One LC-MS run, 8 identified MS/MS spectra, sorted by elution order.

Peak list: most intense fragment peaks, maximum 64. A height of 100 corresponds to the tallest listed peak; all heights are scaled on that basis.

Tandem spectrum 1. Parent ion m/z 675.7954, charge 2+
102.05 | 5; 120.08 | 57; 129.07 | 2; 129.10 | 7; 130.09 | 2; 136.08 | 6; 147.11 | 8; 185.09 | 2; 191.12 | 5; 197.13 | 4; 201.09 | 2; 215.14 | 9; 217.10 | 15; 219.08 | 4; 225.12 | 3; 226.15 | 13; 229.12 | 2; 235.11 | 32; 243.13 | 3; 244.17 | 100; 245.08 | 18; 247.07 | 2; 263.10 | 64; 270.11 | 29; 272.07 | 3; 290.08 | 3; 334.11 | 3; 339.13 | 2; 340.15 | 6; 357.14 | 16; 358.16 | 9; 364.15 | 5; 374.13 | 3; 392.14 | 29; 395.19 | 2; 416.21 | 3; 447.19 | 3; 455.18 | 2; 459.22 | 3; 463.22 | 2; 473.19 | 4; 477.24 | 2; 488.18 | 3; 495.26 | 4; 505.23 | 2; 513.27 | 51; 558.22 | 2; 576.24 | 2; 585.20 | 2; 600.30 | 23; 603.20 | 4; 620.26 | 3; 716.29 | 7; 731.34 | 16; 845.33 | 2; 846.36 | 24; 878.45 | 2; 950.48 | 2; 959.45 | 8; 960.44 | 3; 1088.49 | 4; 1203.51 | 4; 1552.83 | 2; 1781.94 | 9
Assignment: FDELDMSPGDPK, almost certain
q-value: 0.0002
Peak annotations:
* 244.17 = y2
* 263.10 = b2
* 120.08 = imm(F)
* 513.27 = y5
* 235.11 = a2
* 270.11 = int(PGD)
* 392.14 = b3
* 846.36 = y8
* 600.30 = y6
* 245.08 = int(DE)
* 731.34 = y7
* 357.14 = int(SPGD)
* 226.15 = y2-H2O
* 358.16 = int(DEL)
* 215.14 = int(EL-CO)
* 147.11 = y1
* 959.45 = y9
* 129.10 = y1-H2O
* 340.15 = int(DEL-H2O)
* 102.05 = imm(E)
* 364.15 = a3
* 495.26 = y5-H2O
* 473.19 = int(DELD)
* 1088.49 = y10
* 1203.51 = y11
* 219.08 = int(MS)
* 374.13 = b3-H2O
* 334.11 = int(DMS)
* 243.13 = int(EL)
* 447.19 = int(LDMS)
* 620.26 = b5
* 416.21 = y4
* 225.12 = int(EL-H2O)
* 130.09 = y1-NH3
* 229.12 = int(LD)
* 247.07 = int(DM)
* 505.23 = b4
* 185.09 = int(SP)
* 477.24 = a4

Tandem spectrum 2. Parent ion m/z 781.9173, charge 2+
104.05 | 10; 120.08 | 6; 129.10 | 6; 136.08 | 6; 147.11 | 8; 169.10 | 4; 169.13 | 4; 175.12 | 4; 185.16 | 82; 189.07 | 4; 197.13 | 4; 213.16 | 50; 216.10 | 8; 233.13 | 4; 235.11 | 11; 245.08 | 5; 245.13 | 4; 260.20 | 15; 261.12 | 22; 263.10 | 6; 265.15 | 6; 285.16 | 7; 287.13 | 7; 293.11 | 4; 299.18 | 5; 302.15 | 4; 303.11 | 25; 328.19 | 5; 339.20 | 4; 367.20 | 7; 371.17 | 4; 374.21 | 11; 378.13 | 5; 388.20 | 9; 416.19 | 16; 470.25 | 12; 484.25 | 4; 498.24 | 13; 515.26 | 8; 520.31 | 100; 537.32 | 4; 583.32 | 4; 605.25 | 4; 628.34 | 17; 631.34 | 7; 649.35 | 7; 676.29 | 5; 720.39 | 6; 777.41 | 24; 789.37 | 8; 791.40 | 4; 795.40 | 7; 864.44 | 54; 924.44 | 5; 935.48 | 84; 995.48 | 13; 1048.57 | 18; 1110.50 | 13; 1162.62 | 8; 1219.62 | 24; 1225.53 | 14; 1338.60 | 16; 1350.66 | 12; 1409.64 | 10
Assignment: VLMGNIASGAEPYIK, almost certain
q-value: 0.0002
Peak annotations:
* 520.31 = y4
* 935.48 = y9
* 185.16 = a2
* 864.44 = y8
* 213.16 = b2
* 303.11 = int(MGN)
* 1219.62 = y12
* 777.41 = y7
* 261.12 = int(PY)
* 1048.57 = y10
* 628.34 = b6
* 416.19 = int(LMGN)
* 260.20 = y2
* 498.24 = b5-NH3
* 1350.66 = y13
* 374.21 = int(PYI)
* 104.05 = imm(M)
* 1162.62 = y11
* 515.26 = b5
* 216.10 = int(ASG)
* 147.11 = y1
* 285.16 = int(GNI)
* 649.35 = y5
* 287.13 = int(ASGA)
* 631.34 = y5-H2O
* 720.39 = y6
* 136.08 = imm(Y)
* 129.10 = y1-H2O
* 189.07 = int(MG)
* 233.13 = int(PY-CO)
* 245.13 = int(LM)
* 302.15 = int(LMG)

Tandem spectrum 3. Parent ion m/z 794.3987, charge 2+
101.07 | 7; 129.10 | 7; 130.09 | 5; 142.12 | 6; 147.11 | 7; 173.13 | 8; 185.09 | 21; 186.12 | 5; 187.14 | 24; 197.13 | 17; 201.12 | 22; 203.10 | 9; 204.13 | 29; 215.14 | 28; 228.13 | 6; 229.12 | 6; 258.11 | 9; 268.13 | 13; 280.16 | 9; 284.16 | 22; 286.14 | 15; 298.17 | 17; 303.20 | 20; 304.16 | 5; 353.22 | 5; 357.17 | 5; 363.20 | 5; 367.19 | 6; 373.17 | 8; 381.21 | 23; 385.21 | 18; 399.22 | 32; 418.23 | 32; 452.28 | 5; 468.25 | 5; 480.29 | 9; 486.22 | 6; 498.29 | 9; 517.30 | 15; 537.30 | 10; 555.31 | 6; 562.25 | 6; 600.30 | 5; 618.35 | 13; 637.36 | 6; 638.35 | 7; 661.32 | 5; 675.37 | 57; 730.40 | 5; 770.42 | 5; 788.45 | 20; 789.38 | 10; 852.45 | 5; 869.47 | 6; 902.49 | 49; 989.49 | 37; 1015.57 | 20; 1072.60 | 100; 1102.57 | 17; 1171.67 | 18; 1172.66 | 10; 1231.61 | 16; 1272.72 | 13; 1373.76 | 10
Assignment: DLQELSIQVEEER, highly likely
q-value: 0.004
Peak annotations:
* 989.49 = y8
* 201.12 = a2
* 1102.57 = y9
* 1231.61 = y10
* 789.38 = y6
* 101.07 = imm(Q)
* 229.12 = b2
* 562.25 = y4
* 486.22 = b4
* 304.16 = y2
* 661.32 = y5
* 357.17 = b3

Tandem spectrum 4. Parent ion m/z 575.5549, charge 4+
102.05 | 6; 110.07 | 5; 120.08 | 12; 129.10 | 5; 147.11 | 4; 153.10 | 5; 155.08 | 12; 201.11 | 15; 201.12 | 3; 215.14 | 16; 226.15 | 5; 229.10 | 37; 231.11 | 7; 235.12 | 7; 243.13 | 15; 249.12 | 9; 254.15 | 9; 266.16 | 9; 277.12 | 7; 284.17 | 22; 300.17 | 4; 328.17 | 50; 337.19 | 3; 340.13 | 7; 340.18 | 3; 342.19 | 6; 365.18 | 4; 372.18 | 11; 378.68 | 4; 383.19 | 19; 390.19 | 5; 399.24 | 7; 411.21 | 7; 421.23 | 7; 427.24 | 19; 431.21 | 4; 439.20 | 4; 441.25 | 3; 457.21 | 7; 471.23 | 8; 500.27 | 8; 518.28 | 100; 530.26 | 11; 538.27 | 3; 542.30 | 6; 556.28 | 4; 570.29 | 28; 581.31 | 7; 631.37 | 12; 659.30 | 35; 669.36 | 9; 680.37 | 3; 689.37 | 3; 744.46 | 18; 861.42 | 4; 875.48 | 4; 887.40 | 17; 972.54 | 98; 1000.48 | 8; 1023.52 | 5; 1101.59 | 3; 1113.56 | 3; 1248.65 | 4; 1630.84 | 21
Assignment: IEPMVVPGVEFEPMLIPHHK, almost certain
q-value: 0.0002
Peak annotations:
* 518.28 = y4
* 972.54 = y8
* 328.17 = int(PMV)
* 229.10 = int(PM)
* 659.30 = int(PGVEFE)
* 570.29 = b5
* 284.17 = y2
* 1630.84 = y14
* 427.24 = int(PMVV)
* 383.19 = int(PGVE)
* 744.46 = y6
* 215.14 = a2
* 201.11 = int(PM-CO)
* 243.13 = b2
* 631.37 = y5
* 155.08 = int(PG)
* 120.08 = imm(F)
* 530.26 = int(PGVEF)
* 372.18 = int(PHH)
* 669.36 = b6
* 266.16 = y2-H2O
* 254.15 = int(VPG)
* 249.12 = int(EF-CO)
* 471.23 = b4
* 500.27 = y4-H2O
* 581.31 = int(PMVVPG)
* 421.23 = y3
* 277.12 = int(EF)
* 235.12 = int(PH)
* 457.21 = int(EPMV)
* 342.19 = int(PML)
* 542.30 = y9-H2O²⁺
* 102.05 = imm(E)
* 110.07 = imm(H)
* 129.10 = y1-H2O
* 1248.65 = y10
* 147.11 = y1
* 875.48 = y7
* 340.18 = b3
* 1101.59 = y9

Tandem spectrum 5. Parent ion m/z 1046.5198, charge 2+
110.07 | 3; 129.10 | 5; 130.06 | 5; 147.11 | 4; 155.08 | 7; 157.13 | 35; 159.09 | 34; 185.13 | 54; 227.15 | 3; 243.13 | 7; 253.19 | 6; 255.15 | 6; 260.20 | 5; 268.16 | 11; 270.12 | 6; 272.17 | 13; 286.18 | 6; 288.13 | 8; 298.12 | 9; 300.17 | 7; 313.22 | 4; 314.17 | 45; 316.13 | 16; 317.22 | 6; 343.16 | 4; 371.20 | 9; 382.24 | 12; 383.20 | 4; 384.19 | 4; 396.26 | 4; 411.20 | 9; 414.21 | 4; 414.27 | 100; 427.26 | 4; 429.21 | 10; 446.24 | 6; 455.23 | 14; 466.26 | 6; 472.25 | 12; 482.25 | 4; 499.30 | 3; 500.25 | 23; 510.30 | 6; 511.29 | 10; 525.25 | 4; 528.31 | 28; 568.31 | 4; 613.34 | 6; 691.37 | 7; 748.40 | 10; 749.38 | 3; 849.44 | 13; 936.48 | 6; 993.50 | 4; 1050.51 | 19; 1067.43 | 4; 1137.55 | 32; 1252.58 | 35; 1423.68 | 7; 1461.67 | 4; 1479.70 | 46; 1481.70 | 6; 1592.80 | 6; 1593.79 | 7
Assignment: ALEWLGGIDSGGSTGYNPGLK, almost certain
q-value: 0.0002
Peak annotations:
* 414.27 = y4
* 185.13 = b2
* 1479.70 = y16
* 314.17 = b3
* 157.13 = a2
* 1252.58 = y13
* 159.09 = imm(W)
* 1137.55 = y12
* 528.31 = y5
* 500.25 = b4
* 1050.51 = y11
* 316.13 = int(EW)
* 272.17 = int(WL-CO)
* 849.44 = y8
* 472.25 = a4
* 268.16 = int(PGL)
* 429.21 = int(LEW)
* 511.29 = y5-NH3
* 748.40 = y7
* 411.20 = int(LEW-H2O)
* 298.12 = int(EW-H2O)
* 288.13 = int(EW-CO)
* 155.08 = int(PG)
* 691.37 = y6
* 243.13 = int(LE)
* 300.17 = int(WL)
* 936.48 = y9
* 1592.80 = y17
* 317.22 = y3
* 613.34 = b5
* 286.18 = a3
* 260.20 = y2
* 129.10 = y1-H2O
* 414.21 = int(WLGG)
* 343.16 = int(GGID)
* 147.11 = y1
* 396.26 = y4-H2O
* 993.50 = y10

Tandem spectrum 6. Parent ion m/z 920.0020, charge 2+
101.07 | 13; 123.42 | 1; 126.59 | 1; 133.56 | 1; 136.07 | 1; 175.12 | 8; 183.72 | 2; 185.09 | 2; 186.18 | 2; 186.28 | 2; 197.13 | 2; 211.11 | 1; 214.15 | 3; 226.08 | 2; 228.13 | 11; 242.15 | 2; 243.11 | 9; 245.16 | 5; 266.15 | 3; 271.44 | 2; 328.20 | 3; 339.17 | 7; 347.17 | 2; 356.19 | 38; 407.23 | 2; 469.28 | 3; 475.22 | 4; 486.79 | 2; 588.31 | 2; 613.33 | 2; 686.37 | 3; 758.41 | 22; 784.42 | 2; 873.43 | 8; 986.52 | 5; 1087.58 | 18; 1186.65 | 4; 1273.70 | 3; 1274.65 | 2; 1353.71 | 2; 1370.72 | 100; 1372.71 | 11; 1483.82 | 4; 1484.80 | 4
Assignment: LNQLPSVTLDAVLQGDR, almost certain
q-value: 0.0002
Peak annotations:
* 1370.72 = y13
* 356.19 = b3
* 758.41 = y7
* 1087.58 = y10
* 101.07 = imm(Q)
* 228.13 = b2
* 243.11 = int(NQ)
* 175.12 = y1
* 873.43 = y8
* 339.17 = b3-NH3
* 986.52 = y9
* 475.22 = y4
* 1483.82 = y14
* 1186.65 = y11
* 469.28 = b4
* 214.15 = int(QL-CO)
* 328.20 = a3
* 347.17 = y3
* 242.15 = int(QL)
* 185.09 = int(PS)
* 588.31 = y5
* 1353.71 = y13-NH3
* 211.11 = b2-NH3

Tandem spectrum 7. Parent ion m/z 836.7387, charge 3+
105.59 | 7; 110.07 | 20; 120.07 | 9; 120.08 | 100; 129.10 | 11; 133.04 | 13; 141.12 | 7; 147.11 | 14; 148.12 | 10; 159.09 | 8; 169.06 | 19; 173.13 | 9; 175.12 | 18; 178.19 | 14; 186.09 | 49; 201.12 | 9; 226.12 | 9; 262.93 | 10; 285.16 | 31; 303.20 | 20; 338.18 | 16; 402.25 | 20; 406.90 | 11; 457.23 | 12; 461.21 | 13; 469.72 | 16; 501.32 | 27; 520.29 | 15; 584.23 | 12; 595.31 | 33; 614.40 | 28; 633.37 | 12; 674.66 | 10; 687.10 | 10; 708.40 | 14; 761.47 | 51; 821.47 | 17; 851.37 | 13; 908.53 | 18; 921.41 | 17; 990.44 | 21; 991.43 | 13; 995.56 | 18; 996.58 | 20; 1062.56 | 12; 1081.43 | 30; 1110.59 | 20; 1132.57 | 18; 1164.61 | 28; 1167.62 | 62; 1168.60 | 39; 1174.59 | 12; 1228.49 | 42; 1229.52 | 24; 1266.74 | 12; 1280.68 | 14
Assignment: SLHPQENDC[Carbamidomethyl]FIGDSFFLVNLR, almost certain
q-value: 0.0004
Peak annotations:
* 120.08 = imm(F)
* 1167.62 = y10
* 761.47 = y6
* 1228.49 = b10
* 1081.43 = b9
* 614.40 = y5
* 501.32 = y4
* 1110.59 = y9
* 110.07 = imm(H)
* 402.25 = y3
* 908.53 = y7
* 175.12 = y1
* 995.56 = y8
* 921.41 = b8
* 338.18 = b3
* 1280.68 = y11
* 461.21 = b8²⁺
* 133.04 = imm(C(cam))
* 584.23 = int(PQEND)
* 226.12 = int(PQ)
* 173.13 = a2
* 201.12 = b2

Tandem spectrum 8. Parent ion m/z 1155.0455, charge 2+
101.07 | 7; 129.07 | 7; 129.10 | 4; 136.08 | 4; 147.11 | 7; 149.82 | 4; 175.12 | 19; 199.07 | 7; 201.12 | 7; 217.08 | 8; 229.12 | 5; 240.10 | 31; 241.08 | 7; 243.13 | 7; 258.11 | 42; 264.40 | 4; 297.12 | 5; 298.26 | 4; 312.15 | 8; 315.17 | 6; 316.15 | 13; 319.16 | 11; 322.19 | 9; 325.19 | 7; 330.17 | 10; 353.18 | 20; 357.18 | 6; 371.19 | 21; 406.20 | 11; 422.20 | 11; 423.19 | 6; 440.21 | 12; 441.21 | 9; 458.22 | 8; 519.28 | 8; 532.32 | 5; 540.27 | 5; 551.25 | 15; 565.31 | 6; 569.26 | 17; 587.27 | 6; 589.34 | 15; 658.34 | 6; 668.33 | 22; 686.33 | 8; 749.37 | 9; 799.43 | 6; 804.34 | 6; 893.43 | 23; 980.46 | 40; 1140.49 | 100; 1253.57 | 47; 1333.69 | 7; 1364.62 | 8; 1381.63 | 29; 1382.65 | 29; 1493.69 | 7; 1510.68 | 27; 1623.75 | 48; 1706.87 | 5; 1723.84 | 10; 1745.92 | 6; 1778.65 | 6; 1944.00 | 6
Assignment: EQLSEVLEQIC[Carbamidomethyl]SGSC[Carbamidomethyl]GPIFR, almost certain
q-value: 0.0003
Peak annotations:
* 1140.49 = y10
* 1623.75 = y14
* 1253.57 = y11
* 258.11 = b2
* 980.46 = y9
* 240.10 = b2-H2O
* 1381.63 = y12
* 1510.68 = y13
* 893.43 = y8
* 668.33 = b6-H2O
* 371.19 = b3
* 353.18 = b3-H2O
* 175.12 = y1
* 569.26 = b5-H2O
* 589.34 = y5
* 440.21 = b4-H2O
* 330.17 = int(LSE)
* 749.37 = y6
* 322.19 = y2
* 441.21 = b4-NH3
* 458.22 = b4
* 686.33 = b6
* 1364.62 = y12-NH3
* 312.15 = int(LSE-H2O)
* 217.08 = int(SE)
* 199.07 = int(SE-H2O)
* 201.12 = int(LS)
* 101.07 = imm(Q)
* 241.08 = b2-NH3
* 243.13 = int(LE)
* 799.43 = b7
* 587.27 = b5
* 658.34 = a6
* 532.32 = y4
* 229.12 = int(EV)

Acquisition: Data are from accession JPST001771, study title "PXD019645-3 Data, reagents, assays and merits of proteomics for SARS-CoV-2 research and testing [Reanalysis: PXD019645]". Protease for the digest: trypsin. For these measurements the instrument was Orbitrap Fusion Lumos.